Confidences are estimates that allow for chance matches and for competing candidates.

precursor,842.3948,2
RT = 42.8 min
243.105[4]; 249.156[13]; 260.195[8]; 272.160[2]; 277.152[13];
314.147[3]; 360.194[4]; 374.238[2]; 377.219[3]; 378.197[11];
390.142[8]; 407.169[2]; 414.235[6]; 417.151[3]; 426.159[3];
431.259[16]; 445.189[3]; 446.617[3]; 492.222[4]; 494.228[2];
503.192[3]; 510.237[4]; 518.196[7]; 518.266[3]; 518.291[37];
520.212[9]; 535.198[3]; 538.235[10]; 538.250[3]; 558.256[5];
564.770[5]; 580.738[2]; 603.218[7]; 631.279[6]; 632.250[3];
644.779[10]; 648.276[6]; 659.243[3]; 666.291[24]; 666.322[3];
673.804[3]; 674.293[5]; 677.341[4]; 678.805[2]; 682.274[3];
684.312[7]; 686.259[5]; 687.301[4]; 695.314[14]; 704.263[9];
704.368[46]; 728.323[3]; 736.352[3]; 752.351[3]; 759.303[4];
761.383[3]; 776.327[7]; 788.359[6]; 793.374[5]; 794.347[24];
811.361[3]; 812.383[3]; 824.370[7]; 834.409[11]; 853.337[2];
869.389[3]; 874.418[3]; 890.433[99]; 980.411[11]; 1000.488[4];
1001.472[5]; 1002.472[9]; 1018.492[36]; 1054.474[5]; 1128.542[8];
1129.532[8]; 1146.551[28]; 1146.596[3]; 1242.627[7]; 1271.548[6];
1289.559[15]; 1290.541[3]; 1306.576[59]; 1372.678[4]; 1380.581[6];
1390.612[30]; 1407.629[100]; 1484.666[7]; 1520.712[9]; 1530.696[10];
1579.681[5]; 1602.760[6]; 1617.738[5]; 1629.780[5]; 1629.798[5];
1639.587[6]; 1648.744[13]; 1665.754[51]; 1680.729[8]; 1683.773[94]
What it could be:
1) YLTC[+57.0215]QQGEWSGNIK (confidence 99%)
Chemical formula: C73H110N20O24S
Theoretical neutral mass: 1682.7723 Da
Precursor error: +1.7 ppm
Matched intensity: 68%
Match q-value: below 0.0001
Precursor neutral mass: 1682.775 Da
Order not fixed by the main ion series: G7-E8, I13-K14
Interpreted peaks:
* 249.156 = a2
* 260.195 = y2
* 277.152 = b2
* 314.147 = int. QQG
* 360.194 = b3-H2O
* 374.238 = y3
* 378.197 = b3
* 390.142 = int. TC[+57.0215]Q
* 414.235 = y4-NH3
* 417.151 = int. C[+57.0215]QQ
* 431.259 = y4
* 510.237 = a4
* 518.291 = y5
* 538.235 = b4
* 564.770 = y10-H2O²⁺
* 648.276 = b5-H2O
* 666.291 = b5
* 695.314 = y12-H2O²⁺
* 704.368 = y6
* 752.351 = y13-NH3²⁺
* 794.347 = b6
* 890.433 = y8
* 980.411 = b8
* 1000.488 = y9-H2O
* 1001.472 = y9-NH3
* 1018.492 = y9
* 1128.542 = y10-H2O
* 1129.532 = y10-NH3
* 1146.551 = y10
* 1289.559 = y11-NH3
* 1306.576 = y11
* 1390.612 = y12-NH3
* 1407.629 = y12
* 1520.712 = y13
* 1683.773 = p

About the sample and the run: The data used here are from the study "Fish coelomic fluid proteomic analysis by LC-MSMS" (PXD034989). The proteins had been digested by trypsin. Spectrometer: timsTOF Pro.